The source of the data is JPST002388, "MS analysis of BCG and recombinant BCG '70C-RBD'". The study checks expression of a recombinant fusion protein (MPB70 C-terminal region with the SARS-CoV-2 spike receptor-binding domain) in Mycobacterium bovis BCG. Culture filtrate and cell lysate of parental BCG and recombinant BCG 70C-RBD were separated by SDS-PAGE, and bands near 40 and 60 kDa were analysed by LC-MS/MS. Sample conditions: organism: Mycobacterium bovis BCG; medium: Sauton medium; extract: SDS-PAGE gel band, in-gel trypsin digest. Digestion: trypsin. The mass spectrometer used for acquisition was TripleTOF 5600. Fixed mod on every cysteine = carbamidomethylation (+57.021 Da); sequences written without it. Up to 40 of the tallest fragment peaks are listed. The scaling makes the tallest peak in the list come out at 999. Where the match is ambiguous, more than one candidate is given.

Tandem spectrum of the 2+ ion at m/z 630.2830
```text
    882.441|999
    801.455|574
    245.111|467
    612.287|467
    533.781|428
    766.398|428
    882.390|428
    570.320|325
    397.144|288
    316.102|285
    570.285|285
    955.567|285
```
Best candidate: ETM[Oxidation]PTNPDNPK
Confidence: 0.60
Measured neutral mass: 1258.551 Da
Annotation:
```text
    882.441|999 "y8"
    801.455|574 "?"
    245.111|467 "?"
    612.287|467 "?"
    533.781|428 "?"
    766.398|428 "?"
    882.390|428 "?"
    570.320|325 "?"
    397.144|288 "?"
    316.102|285 "?"
    570.285|285 "y5"
    955.567|285 "?"
```